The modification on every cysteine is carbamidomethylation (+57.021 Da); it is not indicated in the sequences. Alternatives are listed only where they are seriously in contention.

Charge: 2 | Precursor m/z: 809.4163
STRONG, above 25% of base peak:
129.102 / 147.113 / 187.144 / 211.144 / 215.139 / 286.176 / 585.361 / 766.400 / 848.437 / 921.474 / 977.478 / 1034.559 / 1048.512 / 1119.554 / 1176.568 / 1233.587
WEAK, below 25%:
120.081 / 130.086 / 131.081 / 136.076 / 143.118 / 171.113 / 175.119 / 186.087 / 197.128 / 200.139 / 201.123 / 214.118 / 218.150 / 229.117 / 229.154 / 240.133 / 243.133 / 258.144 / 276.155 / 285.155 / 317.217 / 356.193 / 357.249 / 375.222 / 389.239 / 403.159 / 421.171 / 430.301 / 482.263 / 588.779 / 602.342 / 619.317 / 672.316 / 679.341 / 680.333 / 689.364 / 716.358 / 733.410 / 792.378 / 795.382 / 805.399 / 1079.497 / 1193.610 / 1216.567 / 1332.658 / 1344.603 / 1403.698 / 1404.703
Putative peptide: TLAVNAAQ[+0.9840]DSTDLVAK
Estimated confidence: very high
Modified residues: deamidation on Q8 | Elemental formula: C68H116N18O27 | Calculated monoisotopic mass: 1616.8257 Da | Error: -4.7 ppm | Bond coverage: 12 of 15 | Organism: Homo sapiens | Order not fixed by the main ion series: T1-L2, S10-D12
Peak annotations:
y1-H2O 129.102
y1-NH3 130.086
internal AV-CO 143.118
y1 147.113
internal AV 171.113
internal NA 186.087
a2 187.144
b2-H2O 197.128
y2-H2O 200.139
y2-NH3 201.123
internal VN 214.118
b2 215.139
y2 218.150
internal DL 229.117
internal AVN 285.155
b3 286.176
y3 317.217
internal AVNA 356.193
y4 430.301
b5-NH3 482.263
y7 733.410
y8 848.437
y9 977.478
y10 1048.512
y11 1119.554
y12-NH3 1216.567
y12 1233.587
y13 1332.658
y14 1403.698

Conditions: The origin of the sample is Homo sapiens. Conditions of this sample: run type: fraction series; strain: HEK293; material: cells; dose: 250 µg peptide; fraction: 02. Fragmentation: HCD.